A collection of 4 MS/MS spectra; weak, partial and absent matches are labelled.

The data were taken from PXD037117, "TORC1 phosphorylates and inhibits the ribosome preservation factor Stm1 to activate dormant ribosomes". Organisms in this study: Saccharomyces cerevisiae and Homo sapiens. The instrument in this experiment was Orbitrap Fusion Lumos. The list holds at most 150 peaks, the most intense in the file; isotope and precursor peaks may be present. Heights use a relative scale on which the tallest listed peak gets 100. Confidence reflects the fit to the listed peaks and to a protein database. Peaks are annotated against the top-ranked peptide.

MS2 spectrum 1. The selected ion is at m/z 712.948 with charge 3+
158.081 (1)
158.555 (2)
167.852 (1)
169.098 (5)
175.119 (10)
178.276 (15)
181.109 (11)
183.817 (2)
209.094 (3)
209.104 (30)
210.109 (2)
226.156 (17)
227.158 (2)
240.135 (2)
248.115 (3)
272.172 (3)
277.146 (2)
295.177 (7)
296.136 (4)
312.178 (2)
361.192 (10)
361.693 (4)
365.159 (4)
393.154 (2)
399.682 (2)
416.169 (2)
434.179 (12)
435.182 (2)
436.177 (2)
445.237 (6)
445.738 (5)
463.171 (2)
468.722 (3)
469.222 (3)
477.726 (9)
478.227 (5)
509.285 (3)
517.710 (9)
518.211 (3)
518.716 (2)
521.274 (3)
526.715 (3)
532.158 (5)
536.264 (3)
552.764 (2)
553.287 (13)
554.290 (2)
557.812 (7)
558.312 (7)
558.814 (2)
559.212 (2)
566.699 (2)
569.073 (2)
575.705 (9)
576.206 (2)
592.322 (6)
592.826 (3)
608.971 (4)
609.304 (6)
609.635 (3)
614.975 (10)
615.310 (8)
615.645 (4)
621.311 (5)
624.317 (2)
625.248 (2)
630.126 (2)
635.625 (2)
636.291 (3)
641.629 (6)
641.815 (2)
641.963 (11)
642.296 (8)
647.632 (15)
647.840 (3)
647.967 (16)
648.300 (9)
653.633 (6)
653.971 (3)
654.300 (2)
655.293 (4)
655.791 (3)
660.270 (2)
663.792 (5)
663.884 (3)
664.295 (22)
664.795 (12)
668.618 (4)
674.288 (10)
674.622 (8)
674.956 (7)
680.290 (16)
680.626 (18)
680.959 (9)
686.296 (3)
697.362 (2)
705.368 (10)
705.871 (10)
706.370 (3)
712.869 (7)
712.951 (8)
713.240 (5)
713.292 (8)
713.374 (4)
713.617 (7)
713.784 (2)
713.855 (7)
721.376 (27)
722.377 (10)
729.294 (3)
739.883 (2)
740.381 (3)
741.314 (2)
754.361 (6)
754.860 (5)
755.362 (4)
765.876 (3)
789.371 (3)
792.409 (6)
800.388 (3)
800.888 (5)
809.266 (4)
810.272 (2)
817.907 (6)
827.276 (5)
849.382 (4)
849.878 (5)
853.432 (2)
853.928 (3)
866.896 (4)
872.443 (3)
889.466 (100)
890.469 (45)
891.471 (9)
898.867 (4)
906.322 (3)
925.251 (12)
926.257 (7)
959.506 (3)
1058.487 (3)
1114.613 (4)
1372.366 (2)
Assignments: y(1) at 175.119 | y(2) at 312.178 | y(5) at 553.287 | y(5)²⁺ at 277.146 | y(6) at 624.317 | y(7) at 721.376 | y(7)²⁺ at 361.192 | y(8) at 792.409 | y(9) at 889.466 | y(9)²⁺ at 445.237 | y(10)²⁺ at 509.285 | y(11) at 1114.613 | y(11)²⁺ at 557.812 | y(14)²⁺ at 754.361 | b(2) at 209.104 | b(3) at 296.136 | y(5)-NH3 at 536.264 | y(9)-NH3 at 872.443 | y(12)-H3PO4²⁺ at 592.322 | y(14)-H3PO4²⁺ at 705.368 | b(4)-H3PO4 at 365.159 | b(5)-H3PO4 at 532.158 | b(8)-H3PO4 at 925.251 | b(10)-H3PO4²⁺ at 575.705 | a(2) at 181.109 | precursor-H3PO4³⁺ at 680.290 | precursor³⁺ at 712.951 | internal PA at 169.098 | internal PK at 226.156 | internal APA at 240.135 | internal S(+79.97)PK at 393.154 | b(2) M+1 at 210.109 | internal PK M+1 at 227.158 | y(7)²⁺ M+1 at 361.693 | y(9)²⁺ M+1 at 445.738 | y(5) M+1 at 554.290 | y(11)²⁺ M+1 at 558.312 | y(11)²⁺ M+2 at 558.814 | b(10)-H3PO4²⁺ M+1 at 576.206 | y(12)-H3PO4²⁺ M+1 at 592.826 | precursor-H3PO4³⁺ M+1 at 680.626 | precursor-H3PO4³⁺ M+2 at 680.959 | y(14)-H3PO4²⁺ M+1 at 705.871 | y(14)-H3PO4²⁺ M+2 at 706.370 | precursor³⁺ M+1 at 713.292 | precursor³⁺ M+2 at 713.617 | y(7) M+1 at 722.377 | y(14)²⁺ M+1 at 754.860 | y(14)²⁺ M+2 at 755.362 | y(9) M+1 at 890.469 | y(9) M+2 at 891.471 | b(8)-H3PO4 M+1 at 926.257
Candidate peptides:
  HASS(+79.97)S(+79.97)PES(+79.97)PKPAPAPGSHR (confidence 0.80)
  HAS(+79.97)SS(+79.97)PES(+79.97)PKPAPAPGSHR (confidence 0.15)
Same sequence; the site is what is uncertain.

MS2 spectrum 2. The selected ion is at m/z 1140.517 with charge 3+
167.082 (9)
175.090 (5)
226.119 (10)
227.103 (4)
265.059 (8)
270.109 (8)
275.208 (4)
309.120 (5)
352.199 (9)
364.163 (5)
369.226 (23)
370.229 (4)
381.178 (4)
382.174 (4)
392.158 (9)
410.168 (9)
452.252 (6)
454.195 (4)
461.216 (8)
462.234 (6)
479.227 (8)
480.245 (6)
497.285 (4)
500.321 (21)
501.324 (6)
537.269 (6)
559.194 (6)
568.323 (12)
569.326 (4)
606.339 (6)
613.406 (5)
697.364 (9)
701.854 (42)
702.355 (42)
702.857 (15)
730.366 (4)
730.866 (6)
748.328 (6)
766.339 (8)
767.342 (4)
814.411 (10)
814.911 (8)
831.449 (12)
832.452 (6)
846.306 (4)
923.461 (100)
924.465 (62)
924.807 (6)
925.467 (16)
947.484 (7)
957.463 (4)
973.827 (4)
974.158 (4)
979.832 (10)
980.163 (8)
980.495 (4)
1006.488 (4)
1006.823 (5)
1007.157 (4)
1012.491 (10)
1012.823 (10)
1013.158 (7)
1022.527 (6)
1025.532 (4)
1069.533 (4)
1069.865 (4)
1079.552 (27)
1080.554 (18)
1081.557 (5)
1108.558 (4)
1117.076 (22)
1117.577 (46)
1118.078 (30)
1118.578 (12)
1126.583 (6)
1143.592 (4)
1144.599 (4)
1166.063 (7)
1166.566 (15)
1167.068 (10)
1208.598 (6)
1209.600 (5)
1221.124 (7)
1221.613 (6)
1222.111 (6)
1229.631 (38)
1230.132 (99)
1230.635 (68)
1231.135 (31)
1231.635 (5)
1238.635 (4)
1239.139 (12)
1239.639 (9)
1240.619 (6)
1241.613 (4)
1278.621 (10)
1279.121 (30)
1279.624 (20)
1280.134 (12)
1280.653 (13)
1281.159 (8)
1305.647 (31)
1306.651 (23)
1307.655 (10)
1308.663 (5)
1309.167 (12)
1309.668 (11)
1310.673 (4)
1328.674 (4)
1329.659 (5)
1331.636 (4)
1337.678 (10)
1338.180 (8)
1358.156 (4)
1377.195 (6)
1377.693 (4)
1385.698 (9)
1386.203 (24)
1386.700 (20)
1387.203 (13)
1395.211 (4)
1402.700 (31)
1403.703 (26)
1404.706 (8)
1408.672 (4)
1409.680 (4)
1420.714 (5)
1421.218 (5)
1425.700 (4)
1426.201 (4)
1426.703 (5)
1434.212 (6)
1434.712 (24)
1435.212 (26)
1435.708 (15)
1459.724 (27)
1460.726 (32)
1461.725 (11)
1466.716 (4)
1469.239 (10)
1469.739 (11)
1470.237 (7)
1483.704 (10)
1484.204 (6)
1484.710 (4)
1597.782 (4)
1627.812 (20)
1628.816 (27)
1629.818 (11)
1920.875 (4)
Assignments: y(3) at 369.226 | y(4) at 497.285 | y(5) at 568.323 | y(6) at 697.364 | y(8) at 923.461 | y(8)²⁺ at 462.234 | y(9) at 1022.527 | y(10) at 1079.552 | y(11) at 1208.598 | y(12) at 1305.647 | y(13) at 1402.700 | y(13)²⁺ at 701.854 | y(14) at 1459.724 | y(14)²⁺ at 730.366 | y(16) at 1627.812 | y(16)²⁺ at 814.411 | y(22)²⁺ at 1166.063 | y(24)²⁺ at 1278.621 | y(3)-NH3 at 352.199 | y(22)-H3PO4²⁺ at 1117.076 | y(24)-H3PO4²⁺ at 1229.631 | y(28)-H2O²⁺ at 1425.700 | b(3)-H2O at 270.109 | b(5)-H3PO4 at 454.195 | b(9)-H3PO4 at 766.339 | b(9)-H2O at 846.306 | b(14)-H3PO4 at 1331.636 | internal PQ at 226.119 | internal EP at 227.103 | internal PS(+79.97) at 265.059 | internal GPPE at 381.178 | internal PPEGV at 480.245 | y(3) M+1 at 370.229 | y(5) M+1 at 569.326 | y(13)²⁺ M+1 at 702.355 | y(13)²⁺ M+2 at 702.857 | y(14)²⁺ M+1 at 730.866 | b(9)-H3PO4 M+1 at 767.342 | y(16)²⁺ M+1 at 814.911 | y(8) M+1 at 924.465 | y(8) M+2 at 925.467 | y(10) M+1 at 1080.554 | y(10) M+2 at 1081.557 | y(22)-H3PO4²⁺ M+1 at 1117.577 | y(22)-H3PO4²⁺ M+2 at 1118.078 | y(22)-H3PO4²⁺ M+3 at 1118.578 | y(22)²⁺ M+1 at 1166.566 | y(22)²⁺ M+2 at 1167.068 | y(11) M+1 at 1209.600 | y(24)-H3PO4²⁺ M+1 at 1230.132 | y(24)-H3PO4²⁺ M+2 at 1230.635 | y(24)-H3PO4²⁺ M+3 at 1231.135 | y(12) M+1 at 1306.651 | y(12) M+2 at 1307.655 | y(12) M+3 at 1308.663 | y(13) M+1 at 1403.703 | y(13) M+2 at 1404.706 | y(28)-H2O²⁺ M+1 at 1426.201 | y(28)-H2O²⁺ M+2 at 1426.703 | y(14) M+1 at 1460.726 | y(14) M+2 at 1461.725 | y(16) M+1 at 1628.816 | y(16) M+2 at 1629.818
Candidate peptides:
  GTEPS(+79.97)PGGTPQPSRPVS(+79.97)PAGPPEGVPEEAQPPR (confidence 0.75)
  GT(+79.97)EPSPGGTPQPSRPVS(+79.97)PAGPPEGVPEEAQPPR (confidence 0.05)
  GTEPS(+79.97)PGGTPQPS(+79.97)RPVSPAGPPEGVPEEAQPPR (confidence 0.05)
Same sequence; the site is what is uncertain.

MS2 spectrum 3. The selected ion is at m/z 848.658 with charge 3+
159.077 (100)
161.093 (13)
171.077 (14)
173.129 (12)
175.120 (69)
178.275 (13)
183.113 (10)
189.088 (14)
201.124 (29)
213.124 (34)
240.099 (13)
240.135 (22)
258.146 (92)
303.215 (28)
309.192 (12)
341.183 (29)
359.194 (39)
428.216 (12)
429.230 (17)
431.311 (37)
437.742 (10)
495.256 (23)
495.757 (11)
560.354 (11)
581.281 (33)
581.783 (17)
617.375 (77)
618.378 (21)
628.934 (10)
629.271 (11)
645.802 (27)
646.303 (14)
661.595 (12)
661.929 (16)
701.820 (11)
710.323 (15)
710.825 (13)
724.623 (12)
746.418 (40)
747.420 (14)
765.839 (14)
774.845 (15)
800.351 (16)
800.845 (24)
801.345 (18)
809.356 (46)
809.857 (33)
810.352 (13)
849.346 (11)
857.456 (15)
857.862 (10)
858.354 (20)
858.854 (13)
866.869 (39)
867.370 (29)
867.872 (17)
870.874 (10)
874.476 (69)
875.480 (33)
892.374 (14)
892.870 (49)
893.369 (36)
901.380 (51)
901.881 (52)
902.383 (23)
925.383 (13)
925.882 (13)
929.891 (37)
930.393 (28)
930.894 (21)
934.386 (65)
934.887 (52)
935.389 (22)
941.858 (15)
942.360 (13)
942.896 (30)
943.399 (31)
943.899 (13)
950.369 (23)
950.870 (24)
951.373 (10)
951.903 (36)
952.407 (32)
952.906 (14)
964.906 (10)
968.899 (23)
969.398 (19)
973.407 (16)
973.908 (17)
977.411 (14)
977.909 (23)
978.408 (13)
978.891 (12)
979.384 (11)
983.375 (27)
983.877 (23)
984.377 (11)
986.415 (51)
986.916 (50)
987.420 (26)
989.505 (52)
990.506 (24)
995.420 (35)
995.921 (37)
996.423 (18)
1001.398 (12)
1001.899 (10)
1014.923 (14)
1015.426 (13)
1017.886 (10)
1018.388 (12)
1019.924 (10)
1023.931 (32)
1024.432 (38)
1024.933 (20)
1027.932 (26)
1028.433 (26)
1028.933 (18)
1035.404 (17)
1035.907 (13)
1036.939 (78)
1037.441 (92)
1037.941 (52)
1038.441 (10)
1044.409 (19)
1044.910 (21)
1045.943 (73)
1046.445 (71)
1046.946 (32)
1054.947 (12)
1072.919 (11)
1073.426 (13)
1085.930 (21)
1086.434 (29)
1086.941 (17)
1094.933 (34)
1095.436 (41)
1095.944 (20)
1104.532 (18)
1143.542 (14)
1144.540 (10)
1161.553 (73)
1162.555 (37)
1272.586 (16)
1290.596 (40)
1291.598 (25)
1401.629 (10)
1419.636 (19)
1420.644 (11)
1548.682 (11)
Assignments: y(1) at 175.120 | y(2) at 303.215 | y(3) at 431.311 | y(4) at 560.354 | y(5) at 617.375 | y(5)²⁺ at 309.192 | y(6) at 746.418 | y(7) at 874.476 | y(7)²⁺ at 437.742 | y(8) at 989.505 | y(8)²⁺ at 495.256 | y(9) at 1104.532 | y(10) at 1161.553 | y(10)²⁺ at 581.281 | y(11) at 1290.596 | y(11)²⁺ at 645.802 | y(12) at 1419.636 | y(12)²⁺ at 710.323 | y(13) at 1548.682 | y(13)²⁺ at 774.845 | b(2) at 159.077 | b(3) at 258.146 | b(4) at 359.194 | y(7)-NH3 at 857.456 | y(7)-NH3²⁺ at 429.230 | y(10)-H2O at 1143.542 | y(11)-H2O at 1272.586 | y(12)-H2O at 1401.629 | y(13)-H2O²⁺ at 765.839 | y(14)-H3PO4²⁺ at 809.356 | y(15)-H3PO4²⁺ at 866.869 | y(16)-H3PO4²⁺ at 950.369 | y(18)-H3PO4²⁺ at 1044.409 | y(19)-H3PO4²⁺ at 1094.933 | b(3)-H2O at 240.135 | b(4)-H2O at 341.183 | b(5)-H2O at 428.216 | internal TS-CO at 161.093 | internal TS-H2O at 171.077 | internal VT-CO at 173.129 | internal VT-H2O at 183.113 | internal TS at 189.088 | internal VT at 201.124 | y(8)²⁺ M+1 at 495.757 | y(10)²⁺ M+1 at 581.783 | y(5) M+1 at 618.378 | y(11)²⁺ M+1 at 646.303 | y(12)²⁺ M+1 at 710.825 | y(6) M+1 at 747.420 | y(14)-H3PO4²⁺ M+1 at 809.857 | y(14)-H3PO4²⁺ M+2 at 810.352 | y(15)-H3PO4²⁺ M+1 at 867.370 | y(15)-H3PO4²⁺ M+2 at 867.872 | y(7) M+1 at 875.480 | y(16)-H3PO4²⁺ M+1 at 950.870 | y(16)-H3PO4²⁺ M+2 at 951.373 | y(8) M+1 at 990.506 | y(18)-H3PO4²⁺ M+1 at 1044.910 | y(19)-H3PO4²⁺ M+1 at 1095.436 | y(19)-H3PO4²⁺ M+2 at 1095.944 | y(10)-H2O M+1 at 1144.540 | y(10) M+1 at 1162.555 | y(11) M+1 at 1291.598 | y(12) M+1 at 1420.644
Candidate peptides:
  TGVTSTS(+79.97)DS(+79.97)EEEGDDQEGEKKR (confidence 0.95)
Modifications: phosphorylation on S7 and phosphorylation on S9
Stretches of unproven order: T1-G2, S5-S9

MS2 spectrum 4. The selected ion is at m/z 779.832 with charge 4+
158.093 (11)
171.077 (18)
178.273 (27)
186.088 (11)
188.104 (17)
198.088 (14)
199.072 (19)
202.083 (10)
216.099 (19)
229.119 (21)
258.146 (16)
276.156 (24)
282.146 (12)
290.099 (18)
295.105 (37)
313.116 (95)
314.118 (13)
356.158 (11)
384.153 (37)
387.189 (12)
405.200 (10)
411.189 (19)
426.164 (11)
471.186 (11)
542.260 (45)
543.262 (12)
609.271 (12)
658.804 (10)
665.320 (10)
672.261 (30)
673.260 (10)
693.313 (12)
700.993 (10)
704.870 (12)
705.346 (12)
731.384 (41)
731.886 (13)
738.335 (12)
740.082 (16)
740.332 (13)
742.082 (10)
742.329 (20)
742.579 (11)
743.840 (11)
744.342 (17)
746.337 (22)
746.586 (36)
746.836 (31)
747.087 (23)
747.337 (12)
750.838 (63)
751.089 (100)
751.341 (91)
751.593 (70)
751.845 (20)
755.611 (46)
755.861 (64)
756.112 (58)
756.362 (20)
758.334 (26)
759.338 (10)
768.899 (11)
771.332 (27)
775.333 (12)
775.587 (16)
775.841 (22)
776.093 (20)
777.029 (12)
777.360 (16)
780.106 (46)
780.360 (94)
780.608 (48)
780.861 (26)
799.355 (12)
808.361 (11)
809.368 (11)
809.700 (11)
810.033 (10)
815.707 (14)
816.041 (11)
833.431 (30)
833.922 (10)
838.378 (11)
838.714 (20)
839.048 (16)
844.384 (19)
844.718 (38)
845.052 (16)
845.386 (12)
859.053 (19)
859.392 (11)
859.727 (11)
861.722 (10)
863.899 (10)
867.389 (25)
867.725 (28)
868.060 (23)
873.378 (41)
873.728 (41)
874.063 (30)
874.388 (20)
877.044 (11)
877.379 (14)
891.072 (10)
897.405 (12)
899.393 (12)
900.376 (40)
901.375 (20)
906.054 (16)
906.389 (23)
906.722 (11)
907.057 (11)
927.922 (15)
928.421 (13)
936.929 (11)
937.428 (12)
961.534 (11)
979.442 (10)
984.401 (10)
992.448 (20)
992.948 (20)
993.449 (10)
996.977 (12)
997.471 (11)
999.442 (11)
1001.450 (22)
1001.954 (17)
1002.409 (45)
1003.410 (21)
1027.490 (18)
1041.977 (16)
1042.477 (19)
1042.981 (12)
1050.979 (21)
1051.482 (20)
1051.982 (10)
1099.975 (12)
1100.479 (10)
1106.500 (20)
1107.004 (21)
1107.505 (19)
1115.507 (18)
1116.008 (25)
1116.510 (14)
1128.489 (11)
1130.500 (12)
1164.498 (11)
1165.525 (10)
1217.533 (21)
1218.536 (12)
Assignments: y(2) at 276.156 | y(3) at 405.200 | y(4) at 542.260 | y(6) at 758.334 | y(8) at 1002.409 | y(9) at 1130.500 | y(10) at 1217.533 | y(10)²⁺ at 609.271 | y(11)²⁺ at 658.804 | y(18)²⁺ at 1099.975 | y(19)²⁺ at 1164.498 | y(22)³⁺ at 877.044 | y(23)³⁺ at 906.054 | b(2) at 216.099 | y(2)-H2O at 258.146 | y(3)-H2O at 387.189 | y(6)-H2O at 740.332 | y(8)-H2O at 984.401 | y(13)-H3PO4²⁺ at 743.840 | y(16)-H3PO4²⁺ at 936.929 | y(17)-H3PO4²⁺ at 1001.450 | y(18)-H3PO4²⁺ at 1050.979 | y(19)-H3PO4²⁺ at 1115.507 | b(2)-H2O at 198.088 | b(2)-NH3 at 199.072 | b(3)-NH3 at 313.116 | b(4)-NH3 at 384.153 | b(5)-NH3 at 471.186 | b(7)-H2O at 672.261 | b(8)-H2O at 771.332 | b(9)-H2O at 900.376 | b(10)-H2O at 999.442 | b(11)-H2O at 1128.489 | b(13)-H2O²⁺ at 693.313 | b(15)-H2O²⁺ at 808.361 | a(2) at 188.104 | precursor-H2O⁴⁺ at 775.333 | internal SSD at 290.099 | b(3)-NH3 M+1 at 314.118 | y(4) M+1 at 543.262 | b(7)-H2O M+1 at 673.260 | y(13)-H3PO4²⁺ M+1 at 744.342 | y(6) M+1 at 759.338 | precursor-H2O⁴⁺ M+1 at 775.587 | precursor-H2O⁴⁺ M+2 at 775.841 | precursor-H2O⁴⁺ M+3 at 776.093 | y(22)³⁺ M+1 at 877.379 | b(9)-H2O M+1 at 901.375 | y(23)³⁺ M+1 at 906.389 | y(23)³⁺ M+2 at 906.722 | y(23)³⁺ M+3 at 907.057 | y(16)-H3PO4²⁺ M+1 at 937.428 | y(17)-H3PO4²⁺ M+1 at 1001.954 | y(8) M+1 at 1003.410 | y(18)-H3PO4²⁺ M+1 at 1051.482 | y(18)-H3PO4²⁺ M+2 at 1051.982 | y(18)²⁺ M+1 at 1100.479 | y(19)-H3PO4²⁺ M+1 at 1116.008 | y(19)-H3PO4²⁺ M+2 at 1116.510 | y(10) M+1 at 1218.536
Candidate peptides:
  QSNASSDVEVEEKETS(+79.97)VSKEDTDHEEK (confidence 0.85)
  QSNASSDVEVEEKET(+79.97)SVSKEDTDHEEK (confidence 0.15)
Same sequence; the site is what is uncertain.
Modifications: phosphorylation on S16
Stretches of unproven order: Q1-S2, N3-A4, S6-V8, V10-S16, E20-D21, T22-D23, E26-K27